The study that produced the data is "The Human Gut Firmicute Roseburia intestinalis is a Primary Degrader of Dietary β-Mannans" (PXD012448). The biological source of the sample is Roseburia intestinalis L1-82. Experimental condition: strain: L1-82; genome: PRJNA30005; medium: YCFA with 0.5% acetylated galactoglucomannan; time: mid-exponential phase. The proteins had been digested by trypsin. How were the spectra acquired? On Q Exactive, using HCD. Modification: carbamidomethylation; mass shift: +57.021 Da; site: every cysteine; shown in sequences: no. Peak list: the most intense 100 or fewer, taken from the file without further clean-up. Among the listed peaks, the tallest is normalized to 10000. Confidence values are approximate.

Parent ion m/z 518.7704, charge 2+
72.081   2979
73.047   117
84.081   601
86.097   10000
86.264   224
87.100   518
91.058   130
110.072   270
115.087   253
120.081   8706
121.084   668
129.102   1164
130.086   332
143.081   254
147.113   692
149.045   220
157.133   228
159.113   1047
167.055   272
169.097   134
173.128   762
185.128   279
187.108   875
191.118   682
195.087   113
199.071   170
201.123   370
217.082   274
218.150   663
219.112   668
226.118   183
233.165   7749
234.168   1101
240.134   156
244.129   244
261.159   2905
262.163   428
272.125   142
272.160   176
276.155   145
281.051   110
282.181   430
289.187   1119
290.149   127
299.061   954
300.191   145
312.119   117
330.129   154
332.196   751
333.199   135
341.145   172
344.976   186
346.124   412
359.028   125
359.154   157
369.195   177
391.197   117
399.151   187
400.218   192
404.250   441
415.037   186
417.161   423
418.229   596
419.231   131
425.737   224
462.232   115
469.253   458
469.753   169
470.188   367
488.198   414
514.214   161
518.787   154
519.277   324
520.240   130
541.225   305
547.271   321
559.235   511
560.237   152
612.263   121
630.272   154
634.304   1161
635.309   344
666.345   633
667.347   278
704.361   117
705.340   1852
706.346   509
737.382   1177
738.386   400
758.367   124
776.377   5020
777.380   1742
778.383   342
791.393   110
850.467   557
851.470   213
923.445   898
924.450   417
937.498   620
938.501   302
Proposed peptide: LFAASEEAAK
Confidence: 99%
Modified residues: none; Formula: C46H73N11O16; Precursor mass error: +2.5 ppm; Intensity explained: 74%; Protein match: Pyruvate:ferredoxin oxidoreductase (nifJ, C7GD83); Position in protein: 1158-1167; Species: Roseburia intestinalis; Order not fixed by the main ion series: none
Peak identities:
86.097,immonium L/I
120.081,immonium F
233.165,a2
776.377,y8
261.159,b2
705.340,y7
777.380,y8+i
129.102,y1-H2O
634.304,y6
289.187,y3
234.168,a2+i
923.445,y9
332.196,b3
147.113,y1
191.118,FA-CO internal
121.084,immonium F+i
219.112,FA internal
218.150,y2
84.081,immonium K-NH3
418.229,y4
87.100,immonium L/I+i
706.346,y7+i
262.163,b2+i
417.161,ASEE internal
924.450,y9+i
346.124,SEE internal
201.123,y2-NH3
635.309,y6+i
778.383,y8+2i
130.086,y1-NH3
547.271,y5
217.082,SE internal
143.081,AA internal
115.087,AA-CO internal
400.218,y4-H2O
272.160,y3-NH3
199.071,SE-H2O internal
359.154,AASE internal
330.129,EEA internal
272.125,EAA internal
333.199,b3+i
419.231,y4+i
290.149,FAA internal
758.367,y8-H2O
312.119,EEA-H2O internal
Probable second peptide in the scan: VSLAFDKEK (2+, m/z 518.79): b2 187.108, y2 276.155, b3 300.191, y3 404.250, y4 519.277, y5 666.345, y6 737.382, y7 850.467, y8 937.498